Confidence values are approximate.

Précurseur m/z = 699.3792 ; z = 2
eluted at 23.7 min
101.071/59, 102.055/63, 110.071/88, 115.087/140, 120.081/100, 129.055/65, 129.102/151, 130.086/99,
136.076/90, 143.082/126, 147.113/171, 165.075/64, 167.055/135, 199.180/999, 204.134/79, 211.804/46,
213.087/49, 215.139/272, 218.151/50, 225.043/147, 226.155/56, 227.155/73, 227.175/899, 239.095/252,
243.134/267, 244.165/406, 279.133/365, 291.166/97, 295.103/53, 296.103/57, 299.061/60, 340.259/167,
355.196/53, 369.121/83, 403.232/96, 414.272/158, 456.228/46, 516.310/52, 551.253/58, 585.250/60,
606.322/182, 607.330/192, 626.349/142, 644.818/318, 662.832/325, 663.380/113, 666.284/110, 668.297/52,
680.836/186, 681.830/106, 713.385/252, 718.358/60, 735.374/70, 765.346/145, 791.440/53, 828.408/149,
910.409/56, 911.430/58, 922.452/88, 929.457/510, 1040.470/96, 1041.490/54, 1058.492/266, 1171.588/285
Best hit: LLLETDSPDGLPK
Posterior probability: 99%
Formula: C62H104N14O22
Calculated mass: 1396.7450 Da
Explained intensity: 53%
Backbone bonds with an ion: 9 of 12
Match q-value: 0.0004
Order not shown by the fragments: P8-D9, G10-L11
Fragment ions: 102.055 immonium E; 129.102 y1-H2O; 130.086 y1-NH3; 147.113 y1; 199.180 a2; 213.087 int. PD; 215.139 int. LE-CO; 226.155 y2-H2O; 227.175 b2; 243.134 int. LE; 244.165 y2; 340.259 b3; 414.272 y4; 456.228 y9-H2O^2+; 626.349 y6; 713.385 y7; 828.408 y8; 929.457 y9; 1058.492 y10; 1171.588 y11

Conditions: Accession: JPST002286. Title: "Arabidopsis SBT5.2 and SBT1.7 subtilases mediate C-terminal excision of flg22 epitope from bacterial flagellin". Conditions of this sample: organism: Arabidopsis thaliana; strain: Columbia; material: native 2D gel piece of submerged culture medium; genotype: wild type; medium: B5 liquid medium with 1% sucrose; extract: in-gel Lys-C/trypsin digest. The digest was prepared with trypsin. The instrument in this experiment was Q Exactive; ions were fragmented by HCD.